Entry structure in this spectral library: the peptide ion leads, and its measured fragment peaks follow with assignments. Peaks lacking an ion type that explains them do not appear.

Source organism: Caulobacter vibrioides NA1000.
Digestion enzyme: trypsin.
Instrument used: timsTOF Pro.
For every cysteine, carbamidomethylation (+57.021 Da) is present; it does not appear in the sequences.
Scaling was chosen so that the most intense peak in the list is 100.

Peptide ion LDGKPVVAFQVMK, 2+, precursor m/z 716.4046
```text
{229.1168, 2%} (b2+)
{278.1495, 2%} (y2+)
{301.1483, 14%} (int. DGK)
{367.2355, 3%} (int. PVVA)
{377.2263, 2%} (y3+)
{382.2464, 2%} (int. GKPV)
{396.2250, 11%} (b4-H2O+)
{414.2372, 13%} (b4+)
{446.2379, 2%} (int. VAFQ)
{461.2653, 1%} (y8++)
{528.2897, 2%} (b10++)
{610.3538, 2%} (b6+)
{642.3609, 13%} (int. PVVAFQ)
{652.3480, 8%} (y5+)
{659.8580, 1%} (y12++)
{707.4019, 5%} (precursor-H2O++)
{707.8873, 3%} (precursor-NH3++)
{709.4235, 5%} (b7+)
{723.3787, 8%} (y6+)
{780.4593, 5%} (b8+)
{822.4581, 8%} (y7+)
{921.5214, 2%} (y8+)
{1018.5715, 64%} (y9+)
{1055.5887, 1%} (b10+)
{1056.6011, 1%} (b10+ isotope)
{1146.6703, 5%} (y10+)
{1154.6566, 2%} (b11+)
{1203.6921, 17%} (y11+)
{1431.8002, 100%} (precursor+)
```
Certainty: firm